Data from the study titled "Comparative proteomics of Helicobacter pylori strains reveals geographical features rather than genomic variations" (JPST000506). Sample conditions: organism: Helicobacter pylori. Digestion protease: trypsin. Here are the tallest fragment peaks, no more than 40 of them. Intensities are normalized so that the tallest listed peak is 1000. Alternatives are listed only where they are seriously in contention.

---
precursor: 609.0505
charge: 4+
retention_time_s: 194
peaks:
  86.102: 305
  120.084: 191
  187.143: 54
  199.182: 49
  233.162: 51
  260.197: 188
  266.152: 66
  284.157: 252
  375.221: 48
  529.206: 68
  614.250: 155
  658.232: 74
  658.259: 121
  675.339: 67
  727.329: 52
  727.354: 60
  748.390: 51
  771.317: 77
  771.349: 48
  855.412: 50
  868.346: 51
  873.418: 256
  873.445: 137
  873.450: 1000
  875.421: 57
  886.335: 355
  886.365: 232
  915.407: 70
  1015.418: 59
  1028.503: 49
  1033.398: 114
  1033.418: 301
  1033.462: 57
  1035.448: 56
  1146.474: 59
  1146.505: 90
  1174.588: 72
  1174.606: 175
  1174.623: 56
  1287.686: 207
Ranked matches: {"[-17.0265]-QC[+57.0215]KEELDFIISTIPTHYDLK": "99%"}
Molecular formula: C110H169N25O35S
Calculated monoisotopic mass: 2432.1934 Da
Precursor error: -8.4 ppm
Neutral mass: 2432.173 Da
Peaks accounted for: 1033.418 -> b8+, 886.365 -> b7+, 1287.686 -> y11+, 260.197 -> y2+, 1174.606 -> y10+, 614.250 -> internal PTHYD, 873.445 -> y7+, 658.259 -> b5+, 1146.505 -> b9+, 529.206 -> b4+, 675.339 -> y5+, 1015.418 -> b8-H2O+, 868.346 -> b7-H2O+, 375.221 -> y3+, 771.349 -> b6+